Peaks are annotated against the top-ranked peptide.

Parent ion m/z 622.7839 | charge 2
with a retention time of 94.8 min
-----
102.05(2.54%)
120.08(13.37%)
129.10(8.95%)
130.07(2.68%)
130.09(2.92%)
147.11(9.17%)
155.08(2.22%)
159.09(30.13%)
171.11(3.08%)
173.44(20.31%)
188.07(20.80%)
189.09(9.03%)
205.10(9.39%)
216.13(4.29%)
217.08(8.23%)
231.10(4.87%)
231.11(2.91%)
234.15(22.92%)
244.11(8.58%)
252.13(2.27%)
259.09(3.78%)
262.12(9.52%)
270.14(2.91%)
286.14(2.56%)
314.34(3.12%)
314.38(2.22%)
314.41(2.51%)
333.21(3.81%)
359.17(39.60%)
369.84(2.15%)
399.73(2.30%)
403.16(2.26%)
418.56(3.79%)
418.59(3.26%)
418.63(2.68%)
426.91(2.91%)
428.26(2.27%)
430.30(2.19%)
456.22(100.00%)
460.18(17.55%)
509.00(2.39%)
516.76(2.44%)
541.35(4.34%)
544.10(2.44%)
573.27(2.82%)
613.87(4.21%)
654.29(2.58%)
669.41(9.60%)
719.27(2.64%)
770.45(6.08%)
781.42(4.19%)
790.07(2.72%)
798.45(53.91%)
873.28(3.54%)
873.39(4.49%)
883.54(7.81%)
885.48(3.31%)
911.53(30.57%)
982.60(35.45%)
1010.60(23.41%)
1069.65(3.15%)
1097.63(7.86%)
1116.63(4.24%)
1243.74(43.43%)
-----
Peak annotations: 205.10 [y1+] | 262.12 [y2+] | 359.17 [y3+] | 456.22 [y4+] | 217.08 [b2+] | 403.16 [b3+] | 460.18 [b4+] | 573.27 [b5+] | 244.11 [y2-H2O+] | 654.29 [y6-H2O+] | 189.09 [a2+] | 252.13 [int(PPG)] | 286.14 [int(GLD)] | 102.05 [E immonium] | 159.09 [W immonium]
Top candidate: SEWGLDTPPGW (99%)
Formula: C58H77N13O18
Monoisotopic mass: 1243.5510 Da
Mass error: +1.8 ppm
Bond coverage: 8 of 10
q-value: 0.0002
Protein match: Lysosomal cobalamin transporter ABCD4 (ABCD4, O14678)
Taxon: Homo sapiens
Order taken from the database: S1-E2, D6-T7

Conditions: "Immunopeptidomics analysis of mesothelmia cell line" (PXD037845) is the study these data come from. The origin of the sample is Homo sapiens. HLA class I immunopeptidome of a patient-derived epithelioid mesothelioma cell line, explored to find candidate tumor antigens (cancer testis antigens, endogenous retrovirus-derived and modified peptides) for vaccines. HLA-I peptides were immunoprecipitated from one cell line and fractionated into 10 pooled RP-HPLC fractions, each analysed by LC-MS/MS. Proteolytic digestion was not part of the sample preparation. The mass spectrometer was Orbitrap Fusion.